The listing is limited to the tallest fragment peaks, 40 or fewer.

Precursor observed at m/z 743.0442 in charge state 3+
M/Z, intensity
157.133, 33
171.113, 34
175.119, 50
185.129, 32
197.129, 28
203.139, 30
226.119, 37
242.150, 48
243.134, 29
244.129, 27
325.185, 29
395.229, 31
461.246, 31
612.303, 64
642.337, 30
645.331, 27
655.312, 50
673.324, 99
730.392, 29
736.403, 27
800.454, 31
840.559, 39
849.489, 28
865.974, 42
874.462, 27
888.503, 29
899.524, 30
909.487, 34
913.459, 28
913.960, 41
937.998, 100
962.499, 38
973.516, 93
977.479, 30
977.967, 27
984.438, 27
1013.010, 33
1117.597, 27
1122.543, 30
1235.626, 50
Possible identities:
* [Carbamidomethyl]-VSVGLEHIDDIKADFEQALA	35%
Precursor neutral mass: 2226.111 Da
Fragment annotation: 185.129: y2-H2O, 203.139: y2, 226.119: b2-H2O, 244.129: b2, 325.185: b3-H2O, 913.459: b16^2+, 913.960: b16^2+ iso1, 977.479: b17^2+, 1013.010: b18^2+, 1122.543: b10, 1235.626: b11

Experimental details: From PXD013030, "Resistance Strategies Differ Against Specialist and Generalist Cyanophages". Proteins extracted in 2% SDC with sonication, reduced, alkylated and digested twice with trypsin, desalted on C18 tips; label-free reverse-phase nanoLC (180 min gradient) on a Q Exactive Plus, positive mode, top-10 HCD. Recorded for this sample: organism: Synechococcus; treatment: uninfected. The protease here was trypsin. Fragmentation type: HCD.